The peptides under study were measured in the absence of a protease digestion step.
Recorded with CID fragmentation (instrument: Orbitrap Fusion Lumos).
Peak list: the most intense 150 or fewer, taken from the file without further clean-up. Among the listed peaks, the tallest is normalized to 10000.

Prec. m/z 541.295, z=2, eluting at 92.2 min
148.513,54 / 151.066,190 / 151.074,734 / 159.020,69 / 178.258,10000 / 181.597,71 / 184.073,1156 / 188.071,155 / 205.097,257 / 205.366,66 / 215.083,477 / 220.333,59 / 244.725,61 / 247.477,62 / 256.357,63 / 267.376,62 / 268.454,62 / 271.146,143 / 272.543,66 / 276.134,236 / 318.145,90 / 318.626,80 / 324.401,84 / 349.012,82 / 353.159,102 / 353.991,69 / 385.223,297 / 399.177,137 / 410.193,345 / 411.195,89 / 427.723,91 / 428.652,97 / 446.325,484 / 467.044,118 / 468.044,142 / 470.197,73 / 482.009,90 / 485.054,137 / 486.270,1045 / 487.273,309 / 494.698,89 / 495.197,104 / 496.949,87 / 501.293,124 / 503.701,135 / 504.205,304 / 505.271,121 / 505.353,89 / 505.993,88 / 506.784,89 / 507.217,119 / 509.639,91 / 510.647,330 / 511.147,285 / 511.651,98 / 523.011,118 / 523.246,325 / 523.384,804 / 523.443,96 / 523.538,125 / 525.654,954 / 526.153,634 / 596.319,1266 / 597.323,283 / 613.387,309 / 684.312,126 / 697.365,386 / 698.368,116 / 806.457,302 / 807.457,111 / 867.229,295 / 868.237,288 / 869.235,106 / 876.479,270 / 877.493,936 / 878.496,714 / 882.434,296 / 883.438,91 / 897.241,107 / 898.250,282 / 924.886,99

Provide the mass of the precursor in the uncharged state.
1080.575 Da. Working: subtract the proton mass 1.00728 from the m/z, then multiply by 2.

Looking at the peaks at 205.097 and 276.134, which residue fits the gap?
Measured gap 71.037 versus residue mass 71.037: a match to alanine (A).

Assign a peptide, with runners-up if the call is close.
{"VVWPNPLAW": 0.99}

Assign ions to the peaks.
205.097 y1, 276.134 y2, 385.223 b3, 486.270 y4, 487.273 y4 isotope, 596.319 b5, 597.323 b5 isotope, 697.365 y6, 698.368 y6 isotope, 806.457 b7, 807.457 b7 isotope, 877.493 b8, 878.496 b8 isotope

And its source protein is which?
Melanoma-associated antigen D1 (MAGED1, Q9Y5V3), residues 366 to 374.

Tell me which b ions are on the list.
b3, b5, b7 and b8.

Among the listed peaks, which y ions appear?
y1, y2, y4 and y6.

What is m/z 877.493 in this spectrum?
That peak, m/z 877.493, is b8: the first 8 residues (VVWPNPLA), charge 1+.